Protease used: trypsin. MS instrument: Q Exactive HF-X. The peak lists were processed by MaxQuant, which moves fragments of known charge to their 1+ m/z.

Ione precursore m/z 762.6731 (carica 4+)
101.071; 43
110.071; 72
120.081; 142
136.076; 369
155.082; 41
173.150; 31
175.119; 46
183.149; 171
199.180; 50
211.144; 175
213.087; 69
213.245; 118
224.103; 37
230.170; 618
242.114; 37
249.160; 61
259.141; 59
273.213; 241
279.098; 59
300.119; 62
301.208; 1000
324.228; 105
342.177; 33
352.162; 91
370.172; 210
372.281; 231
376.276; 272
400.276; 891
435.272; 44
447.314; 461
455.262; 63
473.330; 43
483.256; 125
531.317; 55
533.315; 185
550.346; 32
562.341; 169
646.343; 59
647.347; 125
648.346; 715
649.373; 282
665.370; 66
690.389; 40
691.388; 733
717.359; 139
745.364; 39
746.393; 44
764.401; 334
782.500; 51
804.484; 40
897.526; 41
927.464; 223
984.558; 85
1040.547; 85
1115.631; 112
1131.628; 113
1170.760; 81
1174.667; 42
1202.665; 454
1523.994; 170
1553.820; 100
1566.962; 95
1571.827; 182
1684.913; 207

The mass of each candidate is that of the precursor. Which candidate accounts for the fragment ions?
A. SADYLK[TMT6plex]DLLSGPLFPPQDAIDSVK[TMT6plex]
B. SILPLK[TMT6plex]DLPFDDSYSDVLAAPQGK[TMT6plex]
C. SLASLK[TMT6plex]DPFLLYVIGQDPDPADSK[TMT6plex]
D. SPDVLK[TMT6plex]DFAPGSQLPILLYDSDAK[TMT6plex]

D

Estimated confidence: 99%
Ion assignments:
  376.276 y1
  447.314 y2
  562.341 y3
  649.373 y4
  764.401 y5
  927.464 y6
  1040.547 y7
  300.119 b3
  435.272 b6++
  984.558 b7
  1131.628 b8
  1202.665 b9
  1571.827 b13
  1684.913 b14
  746.393 y5-H2O
  1553.820 b13-H2O
  1174.667 a9
  224.103 internal PGS-H2O
  242.114 internal PGS
  324.228 internal LPI
  370.172 internal PGSQ
  483.256 internal PGSQL
  782.500 internal PDVLK[TMT6plex]
  897.526 internal PDVLK[TMT6plex]D
  101.071 Imm-Q
  120.081 Imm-F
  136.076 Imm-Y
  230.170 whole tag